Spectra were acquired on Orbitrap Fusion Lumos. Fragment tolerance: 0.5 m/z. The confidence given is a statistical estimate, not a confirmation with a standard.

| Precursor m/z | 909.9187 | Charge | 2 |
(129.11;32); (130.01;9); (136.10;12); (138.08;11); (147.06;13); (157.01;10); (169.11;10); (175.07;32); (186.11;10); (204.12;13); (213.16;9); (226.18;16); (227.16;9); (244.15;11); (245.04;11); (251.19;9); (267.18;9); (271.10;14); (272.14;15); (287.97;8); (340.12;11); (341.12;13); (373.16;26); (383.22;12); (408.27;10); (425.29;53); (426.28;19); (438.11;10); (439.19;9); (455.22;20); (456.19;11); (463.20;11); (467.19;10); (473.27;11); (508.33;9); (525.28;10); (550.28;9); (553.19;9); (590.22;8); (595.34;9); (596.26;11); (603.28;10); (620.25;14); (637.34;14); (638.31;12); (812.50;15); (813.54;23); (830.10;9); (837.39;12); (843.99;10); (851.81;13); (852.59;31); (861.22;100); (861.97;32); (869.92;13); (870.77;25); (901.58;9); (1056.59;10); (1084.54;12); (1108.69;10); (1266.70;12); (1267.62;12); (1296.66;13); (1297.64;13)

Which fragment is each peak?
175.07 y1; 287.97 y2; 425.29 y3; 637.34 y5; 1108.69 y10; 1266.70 y12; 271.10 b2; 438.11 b3; 553.19 b4; 157.01 y1-H2O; 408.27 y3-NH3; 620.25 y5-NH3; 340.12 b3-H3PO4; 455.22 b4-H3PO4; 1084.54 b11-H3PO4; 1296.66 b13-H3PO4; 129.11 a1; 525.28 a4; 861.22 precursor-H3PO4++; 426.28 y3 isotope; 1267.62 y12 isotope; 1297.64 b13-H3PO4 isotope

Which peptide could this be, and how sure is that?
RNS[+79.9663]DSAGPFAVPDHLR
Match confidence: 0.85
Alternative assignments: RNSDS[+79.9663]AGPFAVPDHLR (0.10)
These differ only in where the modification sits.